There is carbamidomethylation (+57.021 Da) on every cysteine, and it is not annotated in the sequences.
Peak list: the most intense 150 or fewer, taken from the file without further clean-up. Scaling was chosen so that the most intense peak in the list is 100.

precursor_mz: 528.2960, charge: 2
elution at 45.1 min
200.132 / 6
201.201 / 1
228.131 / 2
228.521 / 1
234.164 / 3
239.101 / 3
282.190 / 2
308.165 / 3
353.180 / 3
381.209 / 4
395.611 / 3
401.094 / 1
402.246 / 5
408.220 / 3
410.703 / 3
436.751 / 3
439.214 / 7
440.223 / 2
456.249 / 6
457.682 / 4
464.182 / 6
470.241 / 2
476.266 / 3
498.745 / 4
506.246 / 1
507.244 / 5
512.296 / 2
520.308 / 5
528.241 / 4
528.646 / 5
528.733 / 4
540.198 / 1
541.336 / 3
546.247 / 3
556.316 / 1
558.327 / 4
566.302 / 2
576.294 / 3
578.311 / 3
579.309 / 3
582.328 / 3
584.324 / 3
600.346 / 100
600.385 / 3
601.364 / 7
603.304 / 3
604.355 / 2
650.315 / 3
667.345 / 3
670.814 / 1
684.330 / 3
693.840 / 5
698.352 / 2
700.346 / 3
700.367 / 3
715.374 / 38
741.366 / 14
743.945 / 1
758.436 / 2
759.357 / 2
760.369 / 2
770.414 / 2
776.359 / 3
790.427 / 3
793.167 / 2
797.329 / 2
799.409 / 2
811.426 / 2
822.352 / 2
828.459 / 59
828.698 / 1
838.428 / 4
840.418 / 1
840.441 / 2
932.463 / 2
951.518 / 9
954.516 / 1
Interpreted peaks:
| m/z | ion |
|---|---|
| 402.246 | y3 |
| 439.214 | b4-NH3 |
| 456.249 | b4 |
| 600.346 | y5 |
| 698.352 | y6-NH3 |
| 715.374 | y6 |
| 811.426 | y7-NH3 |
| 828.459 | y7 |
Likeliest peptide: NILDPTINR (99%)
Modifications: none | Precursor error: +0.3 ppm | Intensity explained: 51% | Bond coverage: 4 of 8 | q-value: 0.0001 | Protein match: TonB-dependent receptor (Fjoh_0545, A5FMJ2) | Location: 886-894 | Neutral mass: 1054.577 Da

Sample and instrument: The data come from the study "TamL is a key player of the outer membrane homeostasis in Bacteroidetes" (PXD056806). Organism of origin: Flavobacterium johnsoniae. The study asks what the TamA-like lipoprotein TamL does in the Bacteroidota Flavobacterium johnsoniae, using an IPTG-controlled TamL depletion strain. Cells were grown with IPTG (TamL expressed) or without it (TamL depleted), and outer membrane fractions and outer membrane vesicles were compared by label-free proteomics, with lipidomics and pull-downs as further analyses. Recorded for this sample: medium: CYE medium. Proteolysis: trypsin. Which instrument? timsTOF Pro.